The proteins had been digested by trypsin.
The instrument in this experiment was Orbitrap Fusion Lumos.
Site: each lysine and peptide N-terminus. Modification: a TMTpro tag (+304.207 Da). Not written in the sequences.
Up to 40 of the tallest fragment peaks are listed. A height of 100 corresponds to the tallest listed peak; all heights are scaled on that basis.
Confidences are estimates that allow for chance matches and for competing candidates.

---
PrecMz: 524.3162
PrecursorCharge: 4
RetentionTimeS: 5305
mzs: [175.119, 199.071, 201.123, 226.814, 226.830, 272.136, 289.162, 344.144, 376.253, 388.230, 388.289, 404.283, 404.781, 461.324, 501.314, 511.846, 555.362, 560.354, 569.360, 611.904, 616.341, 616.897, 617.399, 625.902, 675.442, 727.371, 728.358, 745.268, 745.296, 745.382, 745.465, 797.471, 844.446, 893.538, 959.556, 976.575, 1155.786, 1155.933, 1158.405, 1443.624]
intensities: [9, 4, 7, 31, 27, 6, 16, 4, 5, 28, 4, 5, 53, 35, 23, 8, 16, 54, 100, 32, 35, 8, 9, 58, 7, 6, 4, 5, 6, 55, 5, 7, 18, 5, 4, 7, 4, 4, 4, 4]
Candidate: AKLESLVEDLVNR (firm, 99%)
Modified residues: only the fixed ones | Precursor error: +0.7 ppm | Cleavages seen: 11 of 12 | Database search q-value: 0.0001
Fragment ions:
m/z 569.360: b5^2
m/z 625.902: b6^2
m/z 745.382: y6
m/z 560.354: b5-18^2
m/z 404.781: b2^2
m/z 616.341: y5
m/z 461.324: b3^2
m/z 388.230: y3
m/z 501.314: y4
m/z 844.446: y7
m/z 289.162: y2
m/z 617.399: b6-18^2 M+1
m/z 175.119: y1
m/z 616.897: b6-18^2
m/z 675.442: b7^2
m/z 797.471: b9^2
m/z 201.123: SL internal
m/z 272.136: y2-17
m/z 727.371: y6-18
m/z 376.253: b1
m/z 344.144: VED internal
m/z 728.358: y6-17